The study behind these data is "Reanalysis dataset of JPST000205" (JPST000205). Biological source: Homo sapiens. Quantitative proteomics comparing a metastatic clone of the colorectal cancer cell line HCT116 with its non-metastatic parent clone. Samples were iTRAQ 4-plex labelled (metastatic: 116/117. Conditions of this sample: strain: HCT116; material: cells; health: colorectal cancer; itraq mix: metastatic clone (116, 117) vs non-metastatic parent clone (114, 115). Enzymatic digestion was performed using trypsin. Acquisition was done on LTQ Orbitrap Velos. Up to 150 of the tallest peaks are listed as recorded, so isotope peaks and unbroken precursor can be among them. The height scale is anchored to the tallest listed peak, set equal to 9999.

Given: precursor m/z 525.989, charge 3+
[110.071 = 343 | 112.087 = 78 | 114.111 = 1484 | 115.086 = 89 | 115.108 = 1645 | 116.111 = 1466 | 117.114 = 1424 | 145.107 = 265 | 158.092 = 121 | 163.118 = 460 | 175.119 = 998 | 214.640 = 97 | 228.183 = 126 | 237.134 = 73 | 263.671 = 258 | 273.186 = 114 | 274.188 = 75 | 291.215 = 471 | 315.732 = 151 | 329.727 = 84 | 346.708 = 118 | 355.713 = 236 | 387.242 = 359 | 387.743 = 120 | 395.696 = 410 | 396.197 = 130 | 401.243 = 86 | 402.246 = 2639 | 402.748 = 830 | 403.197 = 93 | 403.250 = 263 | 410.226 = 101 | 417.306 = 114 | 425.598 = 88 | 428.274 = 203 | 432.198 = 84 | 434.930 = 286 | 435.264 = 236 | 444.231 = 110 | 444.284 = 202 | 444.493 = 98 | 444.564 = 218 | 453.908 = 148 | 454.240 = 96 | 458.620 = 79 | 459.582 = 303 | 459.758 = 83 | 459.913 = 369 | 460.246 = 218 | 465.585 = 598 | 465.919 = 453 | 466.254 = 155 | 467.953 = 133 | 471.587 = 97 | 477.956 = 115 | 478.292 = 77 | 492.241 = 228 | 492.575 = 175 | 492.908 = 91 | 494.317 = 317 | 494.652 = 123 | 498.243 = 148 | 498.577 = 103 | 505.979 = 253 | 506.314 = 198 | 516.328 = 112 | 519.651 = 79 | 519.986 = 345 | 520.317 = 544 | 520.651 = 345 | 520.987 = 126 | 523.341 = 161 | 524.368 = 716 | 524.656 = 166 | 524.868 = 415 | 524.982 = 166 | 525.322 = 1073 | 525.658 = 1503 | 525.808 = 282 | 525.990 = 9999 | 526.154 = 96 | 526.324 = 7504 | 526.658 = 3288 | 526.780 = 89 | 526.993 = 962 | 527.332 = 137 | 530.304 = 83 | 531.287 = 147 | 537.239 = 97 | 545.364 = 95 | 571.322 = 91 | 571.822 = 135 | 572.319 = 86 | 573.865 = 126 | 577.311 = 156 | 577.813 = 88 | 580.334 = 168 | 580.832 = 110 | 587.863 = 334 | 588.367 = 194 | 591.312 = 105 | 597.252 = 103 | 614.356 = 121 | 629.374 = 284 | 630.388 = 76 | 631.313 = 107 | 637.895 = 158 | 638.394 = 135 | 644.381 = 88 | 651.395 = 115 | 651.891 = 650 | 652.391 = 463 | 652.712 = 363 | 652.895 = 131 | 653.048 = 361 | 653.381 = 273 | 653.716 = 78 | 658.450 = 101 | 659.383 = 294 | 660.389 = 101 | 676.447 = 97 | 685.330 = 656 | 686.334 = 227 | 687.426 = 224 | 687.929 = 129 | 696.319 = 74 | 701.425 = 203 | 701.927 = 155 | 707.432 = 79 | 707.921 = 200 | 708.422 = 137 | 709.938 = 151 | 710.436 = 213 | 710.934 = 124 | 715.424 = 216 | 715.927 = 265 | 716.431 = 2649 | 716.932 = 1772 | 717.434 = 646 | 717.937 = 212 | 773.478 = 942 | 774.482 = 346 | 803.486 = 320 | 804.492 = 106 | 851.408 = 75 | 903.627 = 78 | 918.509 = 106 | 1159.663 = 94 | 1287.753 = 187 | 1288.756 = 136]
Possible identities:
1. [+144.1021]-K[+144.1021]QLDK[+144.1021]EQVR (confident, 99%)
Modified residues: an iTRAQ 4-plex tag on the N-terminus, an iTRAQ 4-plex tag on K1 and an iTRAQ 4-plex tag on K5; Calculated mass: 1574.9470 Da; Matched intensity: 60%; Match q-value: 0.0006; Taxon: Homo sapiens
Annotation: precursor 3+ 525.990 | precursor 3+ iso1 526.324 | precursor 3+ iso2 526.658 | y3 402.246 | reporter ion 115.108 | reporter ion 114.111 | reporter ion 116.111 | reporter ion 117.114 | y1 175.119 | precursor 3+ iso3 526.993 | b4 773.478 | b7 2+ 651.891 | precursor-NH3 3+ 520.317 | b7 2+ iso1 652.391 | b4 2+ 387.242 | b4 iso1 774.482 | precursor-H2O 3+ 519.986 | precursor-NH3 3+ iso1 520.651 | b6 2+ 587.863 | y5 803.486 | QLDK[+144.1021] internal 629.374 | y3 iso1 403.250 | b8 2+ 701.425 | b6 2+ iso1 588.367 | y8 2+ 580.334 | b5 2+ 523.341 | b8 2+ iso1 701.927 | y4 531.287 | y8-NH3 2+ 571.822 | b7 2+ iso2 652.895 | precursor-NH3 3+ iso2 520.987 | y1-NH3 158.092 | b4 2+ iso1 387.743 | b1 417.306 | b2 2+ 273.186 | y8 2+ iso1 580.832 | y6 918.509 | y5 iso1 804.492 | b3 658.450 | b2 545.364 | y8 1159.663 | y8-H2O 2+ 571.322 | y8-NH3 2+ iso1 572.319 | b3 2+ 329.727 | y6 2+ 459.758 | K[+144.1021]EQ internal 530.304 | immonium R-NH3 112.087